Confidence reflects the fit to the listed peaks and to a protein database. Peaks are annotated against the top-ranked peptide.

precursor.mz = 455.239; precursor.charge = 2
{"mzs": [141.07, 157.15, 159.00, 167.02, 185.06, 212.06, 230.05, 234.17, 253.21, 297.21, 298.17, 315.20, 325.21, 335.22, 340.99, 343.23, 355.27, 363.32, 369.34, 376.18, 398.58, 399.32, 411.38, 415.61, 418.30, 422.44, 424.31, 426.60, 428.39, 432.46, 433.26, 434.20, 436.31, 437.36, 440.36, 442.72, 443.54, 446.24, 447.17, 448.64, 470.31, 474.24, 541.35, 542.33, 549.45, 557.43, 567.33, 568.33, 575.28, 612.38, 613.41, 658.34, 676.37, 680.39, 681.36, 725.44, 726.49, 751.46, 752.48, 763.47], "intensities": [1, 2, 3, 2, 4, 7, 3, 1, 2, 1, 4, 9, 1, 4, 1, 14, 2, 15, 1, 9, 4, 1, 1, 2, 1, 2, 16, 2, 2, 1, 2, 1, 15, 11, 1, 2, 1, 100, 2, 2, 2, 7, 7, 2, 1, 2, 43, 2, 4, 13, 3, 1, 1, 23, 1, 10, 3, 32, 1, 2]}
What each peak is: 159.00 = b(2), 212.06 = b(3)-H2O, 230.05 = b(3), 315.20 = a(4), 335.22 = y(3), 343.23 = b(4), 376.18 = y(7)^2, 436.31 = y(4), 446.24 = prec-H2O^2, 474.24 = b(5), 567.33 = y(5), 568.33 = y(5) isotope, 575.28 = b(6), 680.39 = y(6), 681.36 = y(6) isotope, 751.46 = y(7), 752.48 = y(7) isotope
Putative peptide: GTAIMTTSK
Certainty: 99%
Molecular formula: C37H68N10O14S; Matched intensity: 67%; Precursor neutral mass: 908.463 Da

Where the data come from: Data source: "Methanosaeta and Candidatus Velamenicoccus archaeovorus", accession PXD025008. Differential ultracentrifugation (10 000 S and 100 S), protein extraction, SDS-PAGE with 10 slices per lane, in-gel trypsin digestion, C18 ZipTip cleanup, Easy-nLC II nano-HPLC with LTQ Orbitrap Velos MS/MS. Experimental condition: run type: fraction series; organism: Methanosaeta and Candidatus Velamenicoccus archaeovorus (enrichment culture); material: cells; medium: methanogenic medium with limonene as carbon source; fraction: gel slice 10. The proteins underwent trypsin digestion. Recorded with CID fragmentation (instrument: LTQ Orbitrap Velos). Fragment masses are of low resolution, good to about 0.5 m/z.